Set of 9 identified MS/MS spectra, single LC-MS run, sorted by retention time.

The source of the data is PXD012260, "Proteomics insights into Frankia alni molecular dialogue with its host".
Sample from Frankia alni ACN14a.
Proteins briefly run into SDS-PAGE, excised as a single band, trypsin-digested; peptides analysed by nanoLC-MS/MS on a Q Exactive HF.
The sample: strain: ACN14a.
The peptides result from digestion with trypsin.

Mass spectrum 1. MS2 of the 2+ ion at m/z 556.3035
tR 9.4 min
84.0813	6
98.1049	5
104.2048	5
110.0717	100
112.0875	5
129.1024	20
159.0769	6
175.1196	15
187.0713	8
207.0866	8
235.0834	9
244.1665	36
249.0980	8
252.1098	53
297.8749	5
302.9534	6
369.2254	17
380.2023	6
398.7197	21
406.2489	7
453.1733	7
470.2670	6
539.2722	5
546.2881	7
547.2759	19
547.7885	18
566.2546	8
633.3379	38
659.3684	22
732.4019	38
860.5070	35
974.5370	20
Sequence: HNKVYTPPR (0.99)
Modified residues: none; Molecular formula: C50H78N16O13; Intensity explained: 64%; Cleavages seen: 7 of 8; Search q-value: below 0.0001; Order taken from the database: none
Peak annotations: imm K-NH3 84.0813 | imm H 110.0717 | imm R-NH3 112.0875 | y1+ 175.1196 | b2-NH3+ 235.0834 | b2+ 252.1098 | y3+ 369.2254 | b3+ 380.2023 | y4+ 470.2670 | prec-NH3++ 547.7885 | y5+ 633.3379 | y6+ 732.4019 | y7+ 860.5070 | y8+ 974.5370

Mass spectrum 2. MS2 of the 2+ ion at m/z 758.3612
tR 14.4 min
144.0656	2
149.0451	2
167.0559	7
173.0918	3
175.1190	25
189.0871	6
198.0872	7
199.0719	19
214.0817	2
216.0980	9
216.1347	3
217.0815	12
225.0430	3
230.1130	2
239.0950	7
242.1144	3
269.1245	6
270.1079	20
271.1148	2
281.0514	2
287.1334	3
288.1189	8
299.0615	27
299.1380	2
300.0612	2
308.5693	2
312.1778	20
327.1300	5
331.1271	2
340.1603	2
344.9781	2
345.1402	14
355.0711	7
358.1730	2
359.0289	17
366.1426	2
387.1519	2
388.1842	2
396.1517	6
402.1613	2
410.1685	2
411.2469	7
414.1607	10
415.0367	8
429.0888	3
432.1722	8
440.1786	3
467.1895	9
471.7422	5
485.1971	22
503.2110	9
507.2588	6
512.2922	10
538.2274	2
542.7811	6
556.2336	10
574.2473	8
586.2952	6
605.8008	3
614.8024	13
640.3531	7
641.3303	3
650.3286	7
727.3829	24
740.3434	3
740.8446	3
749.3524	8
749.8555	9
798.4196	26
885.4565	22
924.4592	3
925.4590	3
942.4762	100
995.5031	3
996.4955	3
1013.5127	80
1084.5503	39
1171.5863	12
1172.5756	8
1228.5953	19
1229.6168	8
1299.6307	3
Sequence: DTAGSAAGSASQTVHR (0.99)
Modified residues: none; Molecular formula: C59H98N22O25; Intensity explained: 80%; Cleavages seen: 14 of 15; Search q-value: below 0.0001; Order taken from the database: D1-T2
Peak annotations: int. TA 173.0918 | y1+ 175.1190 | a2+ 189.0871 | int. SQ-H2O 198.0872 | b2-H2O+ 199.0719 | int. SQ 216.0980 | b2+ 217.0815 | int. QT 230.1130 | int. ASQ-H2O 269.1245 | b3-H2O+ 270.1079 | int. ASQ 287.1334 | b3+ 288.1189 | y2+ 312.1778 | b4-H2O+ 327.1300 | b4+ 345.1402 | int. ASQT 388.1842 | y3+ 411.2469 | b5-H2O+ 414.1607 | b5+ 432.1722 | y9++ 471.7422 | b6-H2O+ 485.1971 | b6+ 503.2110 | y10++ 507.2588 | y4+ 512.2922 | y11++ 542.7811 | b7-H2O+ 556.2336 | b7+ 574.2473 | y12++ 586.2952 | y13-H2O++ 605.8008 | y13++ 614.8024 | y5+ 640.3531 | y14++ 650.3286 | y6+ 727.3829 | prec-H2O++ 749.3524 | prec-NH3++ 749.8555 | y7+ 798.4196 | y8+ 885.4565 | y9-H2O+ 924.4592 | y9-NH3+ 925.4590 | y9+ 942.4762 | y10-H2O+ 995.5031 | y10-NH3+ 996.4955 | y10+ 1013.5127 | y11+ 1084.5503 | y12+ 1171.5863 | y13+ 1228.5953 | y14+ 1299.6307

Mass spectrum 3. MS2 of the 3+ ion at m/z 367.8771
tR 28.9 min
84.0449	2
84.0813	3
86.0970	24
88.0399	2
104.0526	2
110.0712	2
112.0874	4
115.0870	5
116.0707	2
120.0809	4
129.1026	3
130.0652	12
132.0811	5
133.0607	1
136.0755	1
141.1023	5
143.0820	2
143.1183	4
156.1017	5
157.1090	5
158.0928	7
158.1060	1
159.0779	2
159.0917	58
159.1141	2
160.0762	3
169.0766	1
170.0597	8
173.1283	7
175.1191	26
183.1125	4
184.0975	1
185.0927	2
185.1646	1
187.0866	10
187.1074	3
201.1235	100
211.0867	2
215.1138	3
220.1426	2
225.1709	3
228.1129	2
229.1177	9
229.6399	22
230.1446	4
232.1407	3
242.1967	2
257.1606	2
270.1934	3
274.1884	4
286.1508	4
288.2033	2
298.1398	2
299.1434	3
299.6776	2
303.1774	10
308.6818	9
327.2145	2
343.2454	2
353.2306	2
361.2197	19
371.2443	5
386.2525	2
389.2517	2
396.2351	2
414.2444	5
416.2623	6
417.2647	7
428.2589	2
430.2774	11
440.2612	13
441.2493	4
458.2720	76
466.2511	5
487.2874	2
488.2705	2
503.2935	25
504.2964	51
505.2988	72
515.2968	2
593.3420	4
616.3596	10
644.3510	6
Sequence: RITSWPSVR (0.99)
Modified residues: none; Molecular formula: C49H80N16O13; Intensity explained: 40%; Cleavages seen: 7 of 8; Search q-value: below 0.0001; Order taken from the database: R1-I2
Peak annotations: imm L/I 86.0970 | imm R-NH3 112.0874 | y1-H2O+ 157.1090 | y1-NH3+ 158.0928 | imm W 159.0917 | y1+ 175.1191 | b4++ 229.6399 | a2+ 242.1967 | y2-NH3+ 257.1606 | b2+ 270.1934 | y2+ 274.1884 | a3+ 343.2454 | b3-H2O+ 353.2306 | y3+ 361.2197 | b3+ 371.2443 | a4+ 430.2774 | b4-H2O+ 440.2612 | b4-NH3+ 441.2493 | b4+ 458.2720 | a5+ 616.3596 | b5+ 644.3510

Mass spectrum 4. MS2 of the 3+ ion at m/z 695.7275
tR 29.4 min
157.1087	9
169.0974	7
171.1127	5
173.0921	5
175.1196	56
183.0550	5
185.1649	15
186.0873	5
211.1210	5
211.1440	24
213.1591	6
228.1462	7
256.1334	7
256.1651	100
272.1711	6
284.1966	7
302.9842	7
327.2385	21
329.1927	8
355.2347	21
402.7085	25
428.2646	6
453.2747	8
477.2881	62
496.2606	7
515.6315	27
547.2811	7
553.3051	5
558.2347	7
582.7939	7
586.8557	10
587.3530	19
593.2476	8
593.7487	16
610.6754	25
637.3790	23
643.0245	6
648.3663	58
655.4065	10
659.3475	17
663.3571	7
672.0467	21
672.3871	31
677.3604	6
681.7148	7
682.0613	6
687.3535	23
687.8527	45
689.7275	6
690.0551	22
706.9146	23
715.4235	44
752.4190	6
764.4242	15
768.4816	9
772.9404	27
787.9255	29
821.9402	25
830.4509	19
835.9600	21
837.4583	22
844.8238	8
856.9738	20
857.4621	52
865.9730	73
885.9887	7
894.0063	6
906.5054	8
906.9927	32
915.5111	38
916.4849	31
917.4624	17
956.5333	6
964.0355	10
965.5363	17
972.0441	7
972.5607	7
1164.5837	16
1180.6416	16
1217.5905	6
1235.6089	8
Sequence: AALVADDTRPAVHLVARPGR (0.99)
Modified residues: none; Molecular formula: C90H153N31O26; Intensity explained: 59%; Cleavages seen: 13 of 19; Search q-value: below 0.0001; Order taken from the database: T8-R9, P10-V12, V15-R17, P18-G19
Peak annotations: y1-H2O+ 157.1087 | int. PA 169.0974 | int. VA 171.1127 | y1+ 175.1196 | int. LV-CO 185.1649 | int. LV 213.1591 | int. AR 228.1462 | b3+ 256.1651 | int. ALV 284.1966 | a4+ 327.2385 | y3+ 329.1927 | b4+ 355.2347 | y8++ 453.2747 | y11++ 586.8557 | y17+++ 610.6754 | y18+++ 648.3663 | y6+ 655.4065 | b13++ 659.3475 | y19+++ 672.0467 | y19+++ isotope 672.3871 | prec-H2O+++ 689.7275 | prec-NH3+++ 690.0551 | y13-NH3++ 706.9146 | y13++ 715.4235 | y14-NH3++ 764.4242 | y7+ 768.4816 | y14++ 772.9404 | y15-NH3++ 821.9402 | y15++ 830.4509 | y16-H2O++ 856.9738 | y16-NH3++ 857.4621 | y16++ 865.9730 | y17-H2O++ 906.5054 | y17-NH3++ 906.9927 | y17++ 915.5111 | y18++ 972.0441 | b12+ 1180.6416

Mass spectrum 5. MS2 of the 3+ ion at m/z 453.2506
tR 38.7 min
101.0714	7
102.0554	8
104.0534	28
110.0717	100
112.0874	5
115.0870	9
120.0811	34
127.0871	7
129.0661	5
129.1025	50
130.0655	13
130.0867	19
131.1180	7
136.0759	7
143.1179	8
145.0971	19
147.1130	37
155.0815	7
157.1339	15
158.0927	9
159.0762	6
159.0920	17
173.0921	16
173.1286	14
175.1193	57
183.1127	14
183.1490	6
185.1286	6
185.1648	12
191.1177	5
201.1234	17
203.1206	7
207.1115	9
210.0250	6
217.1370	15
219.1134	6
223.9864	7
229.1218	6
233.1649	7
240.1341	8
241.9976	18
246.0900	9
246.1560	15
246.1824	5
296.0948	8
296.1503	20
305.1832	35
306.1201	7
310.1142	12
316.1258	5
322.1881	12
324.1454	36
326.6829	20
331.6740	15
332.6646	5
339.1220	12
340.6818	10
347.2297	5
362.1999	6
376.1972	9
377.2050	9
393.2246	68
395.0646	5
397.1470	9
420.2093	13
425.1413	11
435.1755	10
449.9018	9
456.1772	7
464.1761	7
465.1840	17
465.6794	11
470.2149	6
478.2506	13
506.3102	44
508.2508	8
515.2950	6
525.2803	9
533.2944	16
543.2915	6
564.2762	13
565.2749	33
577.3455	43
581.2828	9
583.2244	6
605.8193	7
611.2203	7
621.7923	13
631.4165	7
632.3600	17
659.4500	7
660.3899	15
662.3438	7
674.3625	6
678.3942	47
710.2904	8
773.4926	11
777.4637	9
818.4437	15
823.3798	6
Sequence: HWEKVTALFAR (0.99)
Modified residues: none; Molecular formula: C64H96N18O15; Intensity explained: 40%; Cleavages seen: 8 of 10; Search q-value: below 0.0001; Order taken from the database: H1-W2, E3-K4
Peak annotations: imm E 102.0554 | imm H 110.0717 | imm R-NH3 112.0874 | imm F 120.0811 | y1-NH3+ 158.0927 | imm W 159.0920 | y1+ 175.1193 | y2+ 246.1560 | a2+ 296.1503 | b2+ 324.1454 | b5-H2O++ 331.6740 | b5++ 340.6818 | y3-NH3+ 376.1972 | y3+ 393.2246 | b3-H2O+ 435.1755 | y4+ 506.3102 | int. WEKV 543.2915 | y5+ 577.3455 | b4+ 581.2828 | y6-H2O+ 660.3899 | b5-H2O+ 662.3438 | y6+ 678.3942 | y7+ 777.4637
Probable second peptide in the scan: LDGDHWVLDGTK/3 at m/z 452.56, with y1+ 147.1130 | y3+ 305.1832 | y4+ 420.2093 | y5+ 533.2944 | y6+ 632.3600 | y7+ 818.4437 | b7+ 823.3798

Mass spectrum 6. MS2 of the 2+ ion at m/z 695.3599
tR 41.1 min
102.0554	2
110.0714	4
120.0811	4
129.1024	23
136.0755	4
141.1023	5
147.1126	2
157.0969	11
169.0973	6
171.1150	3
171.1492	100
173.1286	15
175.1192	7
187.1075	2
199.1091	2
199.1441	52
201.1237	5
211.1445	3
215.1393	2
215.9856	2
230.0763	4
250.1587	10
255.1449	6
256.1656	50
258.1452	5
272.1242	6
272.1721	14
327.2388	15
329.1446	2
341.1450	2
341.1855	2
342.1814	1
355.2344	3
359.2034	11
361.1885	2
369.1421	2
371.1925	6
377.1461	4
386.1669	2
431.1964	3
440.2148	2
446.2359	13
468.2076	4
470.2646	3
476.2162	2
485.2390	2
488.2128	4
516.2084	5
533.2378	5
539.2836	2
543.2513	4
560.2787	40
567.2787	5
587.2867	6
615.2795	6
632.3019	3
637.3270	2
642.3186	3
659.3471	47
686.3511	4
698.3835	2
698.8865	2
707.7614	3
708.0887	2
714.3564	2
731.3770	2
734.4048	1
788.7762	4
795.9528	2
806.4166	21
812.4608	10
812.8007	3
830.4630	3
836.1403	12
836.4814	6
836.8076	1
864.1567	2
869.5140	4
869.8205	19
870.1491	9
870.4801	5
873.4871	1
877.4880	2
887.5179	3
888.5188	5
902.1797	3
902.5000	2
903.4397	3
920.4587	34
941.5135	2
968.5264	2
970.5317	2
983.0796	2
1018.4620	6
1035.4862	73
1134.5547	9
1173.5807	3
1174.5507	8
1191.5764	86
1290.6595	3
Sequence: VVGVDNFVNSSPR (0.99)
Modified residues: none; Molecular formula: C60H96N18O20; Intensity explained: 74%; Cleavages seen: 11 of 12; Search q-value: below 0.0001; Order taken from the database: none
Peak annotations: imm F 120.0811 | int. VG-CO 129.1024 | int. VG 157.0969 | a2+ 171.1492 | y1+ 175.1192 | b2+ 199.1441 | int. DN 230.0763 | y2-NH3+ 255.1449 | b3+ 256.1656 | int. GVD 272.1242 | y2+ 272.1721 | a4+ 327.2388 | int. VDN 329.1446 | y3-NH3+ 342.1814 | b4+ 355.2344 | y3+ 359.2034 | int. NFV 361.1885 | int. VGVD 371.1925 | int. DNF 377.1461 | int. GVDN 386.1669 | y4+ 446.2359 | b5+ 470.2646 | int. VDNF 476.2162 | y5-NH3+ 543.2513 | y5+ 560.2787 | b6-NH3+ 567.2787 | y11-H2O++ 587.2867 | y6-NH3+ 642.3186 | y6+ 659.3471 | prec-H2O++ 686.3511 | b7+ 731.3770 | y7+ 806.4166 | y8-NH3+ 903.4397 | y8+ 920.4587 | y9-NH3+ 1018.4620 | y9+ 1035.4862 | y10+ 1134.5547 | y11-NH3+ 1174.5507 | y11+ 1191.5764

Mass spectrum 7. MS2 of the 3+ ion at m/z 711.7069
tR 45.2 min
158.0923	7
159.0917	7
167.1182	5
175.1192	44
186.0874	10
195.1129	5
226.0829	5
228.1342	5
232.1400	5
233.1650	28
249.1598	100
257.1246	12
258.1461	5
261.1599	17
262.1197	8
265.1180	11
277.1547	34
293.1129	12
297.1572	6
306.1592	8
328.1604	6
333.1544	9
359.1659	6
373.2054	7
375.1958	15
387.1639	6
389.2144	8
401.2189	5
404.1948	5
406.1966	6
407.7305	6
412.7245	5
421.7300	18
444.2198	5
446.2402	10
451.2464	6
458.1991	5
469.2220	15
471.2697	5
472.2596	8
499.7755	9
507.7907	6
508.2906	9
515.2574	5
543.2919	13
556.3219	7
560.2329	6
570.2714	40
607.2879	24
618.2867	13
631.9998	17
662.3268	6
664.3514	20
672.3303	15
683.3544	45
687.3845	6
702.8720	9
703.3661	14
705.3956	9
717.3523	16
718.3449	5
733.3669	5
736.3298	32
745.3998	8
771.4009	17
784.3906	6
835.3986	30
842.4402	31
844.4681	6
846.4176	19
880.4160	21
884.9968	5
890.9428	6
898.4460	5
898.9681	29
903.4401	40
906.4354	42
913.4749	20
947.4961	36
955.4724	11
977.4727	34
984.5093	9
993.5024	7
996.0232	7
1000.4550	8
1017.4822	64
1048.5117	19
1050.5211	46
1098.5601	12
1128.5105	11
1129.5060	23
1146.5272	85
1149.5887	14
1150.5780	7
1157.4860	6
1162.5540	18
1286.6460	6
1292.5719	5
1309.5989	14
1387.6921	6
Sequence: AAPPPAQLTHVGLYVNDVDR (0.99)
Modified residues: none; Molecular formula: C95H149N27O29; Intensity explained: 21%; Cleavages seen: 13 of 19; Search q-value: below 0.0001; Order taken from the database: P5-L8, N16-D17, V18-D19
Peak annotations: y1-NH3+ 158.0923 | y1+ 175.1192 | y3++ 195.1129 | y3+ 389.2144 | y5+ 618.2867 | y17+++ 631.9998 | y18+++ 664.3514 | y6+ 717.3523 | y7+ 880.4160 | y16++ 898.9681 | b18-H2O++ 913.4749 | y17++ 947.4961 | y8+ 993.5024 | y18++ 996.0232 | y9+ 1050.5211 | y10+ 1149.5887 | y11+ 1286.6460 | y12+ 1387.6921
Probable second peptide in the scan: LYENGYITYMR/2 at m/z 711.84, with b2+ 277.1547 | y2+ 306.1592 | b3+ 406.1966 | y3+ 469.2220 | y4+ 570.2714 | y5+ 683.3544 | y6+ 846.4176 | y7+ 903.4401 | y8+ 1017.4822 | y9+ 1146.5272

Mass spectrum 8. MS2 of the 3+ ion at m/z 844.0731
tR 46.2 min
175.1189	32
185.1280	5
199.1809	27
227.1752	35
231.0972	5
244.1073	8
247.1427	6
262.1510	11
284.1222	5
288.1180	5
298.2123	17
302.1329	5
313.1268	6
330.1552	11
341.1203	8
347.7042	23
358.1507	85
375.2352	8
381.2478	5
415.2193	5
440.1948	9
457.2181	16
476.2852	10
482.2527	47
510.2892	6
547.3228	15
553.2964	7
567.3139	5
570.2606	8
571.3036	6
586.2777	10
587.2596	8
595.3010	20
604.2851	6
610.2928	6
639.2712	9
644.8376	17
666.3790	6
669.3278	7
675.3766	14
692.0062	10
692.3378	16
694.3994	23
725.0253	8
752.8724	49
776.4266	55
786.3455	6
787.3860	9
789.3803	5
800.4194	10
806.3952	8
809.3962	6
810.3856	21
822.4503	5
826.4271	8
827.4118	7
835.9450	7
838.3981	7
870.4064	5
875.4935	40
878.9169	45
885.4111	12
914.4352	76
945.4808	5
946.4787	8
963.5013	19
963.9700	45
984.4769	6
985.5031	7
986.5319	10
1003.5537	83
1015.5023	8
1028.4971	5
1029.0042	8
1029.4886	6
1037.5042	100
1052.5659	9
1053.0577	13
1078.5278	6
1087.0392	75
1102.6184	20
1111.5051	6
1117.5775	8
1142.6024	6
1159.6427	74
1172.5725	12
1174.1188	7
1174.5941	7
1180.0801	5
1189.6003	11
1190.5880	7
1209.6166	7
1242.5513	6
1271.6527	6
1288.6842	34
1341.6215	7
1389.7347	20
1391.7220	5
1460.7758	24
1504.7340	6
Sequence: NGWVFVAHDSEVPEPGDYVTRR (0.99)
Modified residues: none; Molecular formula: C113H164N32O35; Intensity explained: 51%; Cleavages seen: 13 of 21; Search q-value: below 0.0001; Order taken from the database: N1-G2, S10-E11, P13-E14, P15-D17, Y18-R21
Peak annotations: y1+ 175.1189 | int. GW 244.1073 | int. VF 247.1427 | int. EPG 284.1222 | a3+ 330.1552 | b3-NH3+ 341.1203 | y5++ 347.7042 | b3+ 358.1507 | b4-NH3+ 440.1948 | b4+ 457.2181 | y8++ 482.2527 | b5-H2O+ 586.2777 | b5-NH3+ 587.2596 | y10++ 595.3010 | b5+ 604.2851 | y11++ 644.8376 | y5+ 694.3994 | y19+++ 725.0253 | y13++ 752.8724 | y14++ 810.3856 | prec-NH3+++ 838.3981 | y15-NH3++ 870.4064 | y15++ 878.9169 | y16++ 914.4352 | y8-NH3+ 946.4787 | y8+ 963.5013 | y17++ 963.9700 | y18-H2O++ 1028.4971 | y18-H2O++ isotope 1029.0042 | y18++ 1037.5042 | y19-NH3++ 1078.5278 | y19++ 1087.0392 | y10-NH3+ 1172.5725 | y20++ 1180.0801 | y10+ 1189.6003 | b11+ 1242.5513 | b12+ 1341.6215 | y13+ 1504.7340
Probable second peptide in the scan: LLATEGVQVTQATLSR/2 at m/z 843.97, with b2+ 227.1752 | y2+ 262.1510 | b3+ 298.2123 | y3+ 375.2352 | y4+ 476.2852 | y5+ 547.3228 | y6+ 675.3766 | y7+ 776.4266 | y8+ 875.4935 | y9+ 1003.5537 | y10+ 1102.6184 | y11+ 1159.6427 | y12+ 1288.6842 | y13+ 1389.7347 | y14+ 1460.7758

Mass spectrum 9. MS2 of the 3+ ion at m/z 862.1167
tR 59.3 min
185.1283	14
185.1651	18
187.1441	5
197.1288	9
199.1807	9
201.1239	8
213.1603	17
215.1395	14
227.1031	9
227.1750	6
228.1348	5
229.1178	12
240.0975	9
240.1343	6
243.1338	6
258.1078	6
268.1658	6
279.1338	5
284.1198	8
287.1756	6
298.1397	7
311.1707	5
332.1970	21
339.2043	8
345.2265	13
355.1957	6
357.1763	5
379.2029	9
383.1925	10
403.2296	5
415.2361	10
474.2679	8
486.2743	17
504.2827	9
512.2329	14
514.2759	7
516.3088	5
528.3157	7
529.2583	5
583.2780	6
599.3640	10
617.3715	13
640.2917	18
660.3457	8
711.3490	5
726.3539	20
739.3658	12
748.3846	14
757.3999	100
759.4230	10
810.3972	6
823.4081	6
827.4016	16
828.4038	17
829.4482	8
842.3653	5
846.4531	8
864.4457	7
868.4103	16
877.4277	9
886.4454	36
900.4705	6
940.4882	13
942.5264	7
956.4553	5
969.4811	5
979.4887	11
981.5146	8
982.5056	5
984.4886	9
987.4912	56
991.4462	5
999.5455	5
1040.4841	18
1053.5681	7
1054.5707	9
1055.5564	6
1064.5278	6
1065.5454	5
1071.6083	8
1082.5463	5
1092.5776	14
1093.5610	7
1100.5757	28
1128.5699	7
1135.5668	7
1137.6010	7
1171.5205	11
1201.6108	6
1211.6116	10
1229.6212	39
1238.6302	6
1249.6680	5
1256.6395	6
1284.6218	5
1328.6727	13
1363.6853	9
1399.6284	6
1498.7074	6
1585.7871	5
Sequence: IAFLTAPEGVEQVELTEPWEAVR (0.99)
Modified residues: none; Molecular formula: C118H182N28O37; Intensity explained: 42%; Cleavages seen: 13 of 22; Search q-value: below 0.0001; Order taken from the database: I1-A2, L4-A6, P7-V10, E11-Q12, A21-R23
Peak annotations: b2+ 185.1283 | int. APE 298.1397 | b3+ 332.1970 | y3+ 345.2265 | int. VEQ 357.1763 | y6++ 379.2029 | int. PEGV 383.1925 | y4+ 474.2679 | int. PEGVE 512.2329 | b5-H2O+ 528.3157 | b6+ 617.3715 | int. PEGVEQ 640.2917 | y5+ 660.3457 | y6+ 757.3999 | y7+ 886.4454 | y8-H2O+ 969.4811 | y17++ 984.4886 | y8+ 987.4912 | b10+ 999.5455 | y9+ 1100.5757 | y10-H2O+ 1211.6116 | y10+ 1229.6212 | b12-H2O+ 1238.6302 | y11+ 1328.6727 | y13+ 1585.7871
Probable second peptide in the scan: VLTPAEASAEADIIM[+15.9949]LLTPDTTHR/3 at m/z 861.11, with b2+ 213.1603 | y4+ 514.2759 | y6+ 726.3539 | y7+ 827.4016 | y8+ 940.4882 | y9+ 1053.5681